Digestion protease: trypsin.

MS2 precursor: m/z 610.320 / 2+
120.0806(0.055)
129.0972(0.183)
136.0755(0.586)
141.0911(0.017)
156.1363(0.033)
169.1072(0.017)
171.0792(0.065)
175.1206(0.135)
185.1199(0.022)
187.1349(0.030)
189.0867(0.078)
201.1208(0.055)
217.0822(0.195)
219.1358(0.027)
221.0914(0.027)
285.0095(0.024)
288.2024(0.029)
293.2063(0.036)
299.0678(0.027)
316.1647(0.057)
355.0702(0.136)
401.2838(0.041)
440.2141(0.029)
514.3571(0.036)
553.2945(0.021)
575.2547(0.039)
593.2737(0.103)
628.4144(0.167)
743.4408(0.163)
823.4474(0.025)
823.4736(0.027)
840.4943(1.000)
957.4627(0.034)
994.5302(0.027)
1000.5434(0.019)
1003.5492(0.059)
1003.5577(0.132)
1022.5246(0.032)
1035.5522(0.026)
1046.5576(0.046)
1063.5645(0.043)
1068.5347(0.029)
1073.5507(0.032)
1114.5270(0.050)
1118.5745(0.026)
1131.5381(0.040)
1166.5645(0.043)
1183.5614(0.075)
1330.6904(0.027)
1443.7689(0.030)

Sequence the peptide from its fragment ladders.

With m/z 610.320 and charge 2+, the precursor has a neutral mass of 1218.625 Da.

y ions in order from the C-terminus, measured from water plus a proton (19.018):
y1 175.1206: +156.1028 = R
y2 288.2024: +113.0818 = L/I
y3 401.2838: +113.0814 = L/I
y5 628.4144: +227.1306 = possibly A + R, or L/I + N, or Q + V (order not shown)
y6 743.4408: +115.0264 = D
y7 840.4943: +97.0535 = P
y8 1003.5577: +163.0634 = Y
y9 1118.5745: +115.0168 = D
Last y ion to MH+: 101.06 = T

Reading, N- to C-terminus: TDYPD<227.1306>LLR (unresolved stretches are given as masses). Read L as L or I.

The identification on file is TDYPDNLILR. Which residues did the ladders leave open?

227.1306 Da is NL, whose residues add up to 227.127.
The peptide's calculated mass is 1218.624 Da.

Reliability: secure, 99%
Fragment annotation: 136.0755 (Imm-Y) | 175.1206 (y1) | 189.0867 (a2) | 217.0822 (b2) | 288.2024 (y2) | 401.2838 (y3) | 440.2141 (PDNL internal) | 553.2945 (PDNLI internal) | 628.4144 (y5) | 743.4408 (y6) | 823.4736 (y7-NH3) | 840.4943 (y7) | 1003.5577 (y8) | 1118.5745 (y9)